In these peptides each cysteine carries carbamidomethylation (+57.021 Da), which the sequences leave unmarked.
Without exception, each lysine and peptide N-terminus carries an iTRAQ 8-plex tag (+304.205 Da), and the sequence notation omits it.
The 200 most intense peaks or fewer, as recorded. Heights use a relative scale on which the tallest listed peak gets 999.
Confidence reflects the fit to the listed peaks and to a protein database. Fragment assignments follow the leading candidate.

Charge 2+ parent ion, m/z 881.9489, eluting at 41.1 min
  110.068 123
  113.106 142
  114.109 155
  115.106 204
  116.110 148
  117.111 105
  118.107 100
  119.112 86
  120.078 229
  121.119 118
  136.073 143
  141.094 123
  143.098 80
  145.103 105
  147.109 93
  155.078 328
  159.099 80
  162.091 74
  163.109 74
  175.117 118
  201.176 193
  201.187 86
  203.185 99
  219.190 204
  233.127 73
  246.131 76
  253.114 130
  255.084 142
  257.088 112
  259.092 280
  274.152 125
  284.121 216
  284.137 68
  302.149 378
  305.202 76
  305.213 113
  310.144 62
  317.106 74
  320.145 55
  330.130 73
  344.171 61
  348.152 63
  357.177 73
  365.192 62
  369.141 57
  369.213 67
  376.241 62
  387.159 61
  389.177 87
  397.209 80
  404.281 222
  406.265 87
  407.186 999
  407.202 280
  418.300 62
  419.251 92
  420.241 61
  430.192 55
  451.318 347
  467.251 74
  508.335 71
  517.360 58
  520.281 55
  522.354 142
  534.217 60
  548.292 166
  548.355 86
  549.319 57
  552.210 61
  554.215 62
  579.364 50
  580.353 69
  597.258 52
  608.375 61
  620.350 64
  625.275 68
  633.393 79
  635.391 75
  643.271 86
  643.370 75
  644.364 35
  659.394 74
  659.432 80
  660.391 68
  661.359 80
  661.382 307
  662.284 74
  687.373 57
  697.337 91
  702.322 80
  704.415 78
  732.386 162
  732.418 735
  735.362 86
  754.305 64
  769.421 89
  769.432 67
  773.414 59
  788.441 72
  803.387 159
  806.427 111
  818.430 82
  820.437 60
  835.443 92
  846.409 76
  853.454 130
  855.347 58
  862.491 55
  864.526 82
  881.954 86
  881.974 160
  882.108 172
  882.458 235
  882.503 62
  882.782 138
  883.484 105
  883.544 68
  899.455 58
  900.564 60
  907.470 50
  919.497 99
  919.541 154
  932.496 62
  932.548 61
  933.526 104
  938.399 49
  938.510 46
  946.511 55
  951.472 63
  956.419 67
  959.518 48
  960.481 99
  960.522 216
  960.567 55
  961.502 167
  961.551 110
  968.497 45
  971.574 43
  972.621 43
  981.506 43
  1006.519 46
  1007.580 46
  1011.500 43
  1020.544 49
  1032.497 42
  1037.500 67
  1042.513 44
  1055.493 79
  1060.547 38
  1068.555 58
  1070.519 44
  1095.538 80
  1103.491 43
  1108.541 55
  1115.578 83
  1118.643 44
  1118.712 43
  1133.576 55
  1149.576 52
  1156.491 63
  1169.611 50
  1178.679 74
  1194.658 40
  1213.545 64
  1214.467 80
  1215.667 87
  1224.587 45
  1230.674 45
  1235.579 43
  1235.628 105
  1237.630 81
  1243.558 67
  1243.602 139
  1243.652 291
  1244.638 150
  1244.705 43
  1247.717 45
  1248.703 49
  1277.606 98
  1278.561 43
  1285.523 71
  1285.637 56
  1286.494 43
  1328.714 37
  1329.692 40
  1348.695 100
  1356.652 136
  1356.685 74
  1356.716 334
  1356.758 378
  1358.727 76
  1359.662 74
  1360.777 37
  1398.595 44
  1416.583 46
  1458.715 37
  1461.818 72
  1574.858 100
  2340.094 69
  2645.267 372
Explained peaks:
y2+: 253.11
y3+: 310.14
y4+: 407.19
y5+: 520.28
y8+: 803.39
b1+: 419.25
b2+: 548.29
b3+: 661.38
b4+: 732.42
b6+: 960.52
b9+: 1243.65
b10+: 1356.72
y4-H2O+: 389.18
b3-H2O+: 643.37
b3-NH3+: 644.36
a3+: 633.39
a10+: 1328.71
precursor++: 881.95
int. PGE: 284.12
int. PGF: 302.15
int. PGEI: 397.21
intact tag: 305.21
tag reporter: 113.11
tag reporter: 114.11
tag reporter: 115.11
tag reporter: 116.11
tag reporter: 117.11
tag reporter: 118.11
tag reporter: 119.11
tag reporter: 121.12
Proposed sequence: NELAPMPGEIPGFS
Probability correct: 0.99
Not ruled out: n/a
Mods: only the fixed ones
Monoisotopic mass: 1761.8914 Da
Precursor mass error: -4.6 ppm
Bonds covered: 9 of 13
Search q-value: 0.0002
Observed mass: 1761.883 Da
Order not fixed by the main ion series: P5-M6, P7-E9, F13-S14

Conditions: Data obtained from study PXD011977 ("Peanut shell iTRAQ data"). Sample: Arachis hypogaea. Sample details: run type: fraction series; material: shell; extract: high-pH reversed-phase peptide fraction; itraq channels: mixed treatment conditions. Digested with trypsin. What were the spectra measured on? TripleTOF 5600.